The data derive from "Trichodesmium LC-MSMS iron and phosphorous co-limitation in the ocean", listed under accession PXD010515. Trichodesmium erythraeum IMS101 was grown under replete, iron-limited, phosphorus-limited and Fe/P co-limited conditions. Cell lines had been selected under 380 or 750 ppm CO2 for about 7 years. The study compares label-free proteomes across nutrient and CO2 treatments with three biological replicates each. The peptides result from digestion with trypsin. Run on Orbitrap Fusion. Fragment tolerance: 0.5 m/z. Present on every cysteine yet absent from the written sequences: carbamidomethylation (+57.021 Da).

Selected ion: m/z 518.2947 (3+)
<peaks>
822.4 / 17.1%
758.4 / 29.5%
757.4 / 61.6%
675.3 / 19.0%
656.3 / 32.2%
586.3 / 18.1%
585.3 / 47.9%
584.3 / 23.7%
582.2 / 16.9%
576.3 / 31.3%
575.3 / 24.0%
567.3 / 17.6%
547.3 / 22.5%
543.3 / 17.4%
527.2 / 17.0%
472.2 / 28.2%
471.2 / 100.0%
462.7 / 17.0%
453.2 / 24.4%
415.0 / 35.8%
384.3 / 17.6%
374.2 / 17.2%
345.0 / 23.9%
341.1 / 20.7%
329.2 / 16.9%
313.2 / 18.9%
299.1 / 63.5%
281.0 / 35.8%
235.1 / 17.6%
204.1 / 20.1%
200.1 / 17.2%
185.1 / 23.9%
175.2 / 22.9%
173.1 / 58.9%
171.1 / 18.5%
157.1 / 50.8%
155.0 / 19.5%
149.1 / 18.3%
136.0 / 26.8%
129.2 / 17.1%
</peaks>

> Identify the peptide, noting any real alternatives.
{"ALQAVEALTANPGIGK": "99%"}

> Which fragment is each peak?
a2 157.1, b2 185.1, y2 204.1, b3 313.2, y4 374.2, b4 384.3, y5-H2O 453.2, y5 471.2, y5+i 472.2, y6-H2O 567.3, a6 584.3, y6 585.3, y6+i 586.3, y7 656.3, b14²⁺ 675.3, y8 757.4, y8+i 758.4

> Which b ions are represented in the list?
b2, b3, b4 and b14.

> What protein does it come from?
Elongation factor Tu (tuf, Q118Z2), residues 175 to 190.